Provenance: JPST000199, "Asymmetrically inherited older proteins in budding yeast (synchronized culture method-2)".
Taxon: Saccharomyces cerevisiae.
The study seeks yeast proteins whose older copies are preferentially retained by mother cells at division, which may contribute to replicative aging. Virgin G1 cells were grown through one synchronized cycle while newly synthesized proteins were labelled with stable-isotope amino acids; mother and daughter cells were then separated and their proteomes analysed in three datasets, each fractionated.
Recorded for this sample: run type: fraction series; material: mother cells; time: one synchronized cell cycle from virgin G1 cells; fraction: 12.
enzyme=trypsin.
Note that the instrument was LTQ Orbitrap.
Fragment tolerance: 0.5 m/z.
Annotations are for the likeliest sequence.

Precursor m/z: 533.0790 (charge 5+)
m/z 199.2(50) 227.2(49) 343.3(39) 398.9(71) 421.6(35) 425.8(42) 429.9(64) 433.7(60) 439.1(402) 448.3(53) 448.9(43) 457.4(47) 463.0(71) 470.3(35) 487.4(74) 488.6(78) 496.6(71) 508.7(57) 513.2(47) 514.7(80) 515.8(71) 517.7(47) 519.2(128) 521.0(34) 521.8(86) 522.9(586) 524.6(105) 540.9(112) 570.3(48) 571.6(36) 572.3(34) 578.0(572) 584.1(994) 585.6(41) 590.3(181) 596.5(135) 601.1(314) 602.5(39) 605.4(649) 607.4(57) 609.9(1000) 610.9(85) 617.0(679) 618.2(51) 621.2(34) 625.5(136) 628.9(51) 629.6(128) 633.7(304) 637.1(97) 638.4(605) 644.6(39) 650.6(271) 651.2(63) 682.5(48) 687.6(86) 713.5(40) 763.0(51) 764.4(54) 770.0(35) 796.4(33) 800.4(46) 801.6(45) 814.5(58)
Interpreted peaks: 682.5 y6, 439.1 y8^2, 617.0 y11^2, 540.9 y14^3, 584.1 y15^3, 650.6 y17^3, 227.2 b2, 470.3 b4, 713.5 b6, 814.5 b7, 521.8 b9^2, 796.4 b7-H2O, 199.2 a2
Call: ILKDDQTVESYHIQDGHSVHLVK
How sure: 99%
Molecular formula: C117H185N33O38; Precursor mass error: +1.0 ppm; Residues the ladder does not order: K3-D4, D5-Q6, S10-H12, I13-D15, G16-H17, S18-K23